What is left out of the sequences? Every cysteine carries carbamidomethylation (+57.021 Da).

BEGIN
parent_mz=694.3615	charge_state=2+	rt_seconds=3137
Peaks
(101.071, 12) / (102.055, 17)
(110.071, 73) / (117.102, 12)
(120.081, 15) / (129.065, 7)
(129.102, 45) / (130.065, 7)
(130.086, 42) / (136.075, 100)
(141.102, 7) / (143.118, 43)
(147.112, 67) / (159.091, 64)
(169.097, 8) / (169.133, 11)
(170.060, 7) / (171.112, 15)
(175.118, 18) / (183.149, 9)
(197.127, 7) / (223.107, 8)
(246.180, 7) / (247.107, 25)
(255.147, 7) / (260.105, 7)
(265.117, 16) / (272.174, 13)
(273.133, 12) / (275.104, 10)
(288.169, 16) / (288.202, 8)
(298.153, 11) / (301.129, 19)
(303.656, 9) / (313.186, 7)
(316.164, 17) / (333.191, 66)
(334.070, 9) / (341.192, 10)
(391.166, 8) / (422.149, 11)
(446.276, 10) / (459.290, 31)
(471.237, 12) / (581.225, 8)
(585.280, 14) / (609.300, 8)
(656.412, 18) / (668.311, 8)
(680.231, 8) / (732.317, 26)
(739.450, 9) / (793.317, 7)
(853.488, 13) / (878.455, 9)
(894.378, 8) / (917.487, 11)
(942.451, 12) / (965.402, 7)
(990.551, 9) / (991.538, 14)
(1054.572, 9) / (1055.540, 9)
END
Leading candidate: AVYHNM[Oxidation]PLIWK 99%
Modifications: oxidation on M6 | Calculated mass: 1386.7118 Da | Bond coverage: 7 of 10 | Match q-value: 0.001 | Precursor neutral mass: 1386.708 Da
Labelled peaks: 110.071 (immonium H) | 129.102 (y1-H2O) | 130.086 (y1-NH3) | 136.075 (immonium Y) | 143.118 (a2) | 147.112 (y1) | 159.091 (immonium W) | 171.112 (b2) | 273.133 (internal-YH-CO) | 301.129 (internal-YH) | 316.164 (b3-H2O) | 333.191 (y2) | 446.276 (y3) | 471.237 (b4) | 585.280 (b5) | 609.300 (y9²⁺) | 656.412 (y5) | 668.311 (b6-CH4SO) | 732.317 (b6) | 739.450 (y6-CH4SO) | 853.488 (y7-CH4SO) | 878.455 (b8-CH4SO) | 917.487 (y7) | 942.451 (b8) | 990.551 (y8-CH4SO) | 991.538 (b9-CH4SO) | 1055.540 (b9)

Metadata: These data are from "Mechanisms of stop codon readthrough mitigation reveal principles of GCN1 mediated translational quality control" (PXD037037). Organisms in this study: Caenorhabditis elegans and Homo sapiens. Digest: trypsin. The spectra come from Q Exactive HF, and fragmentation was by HCD.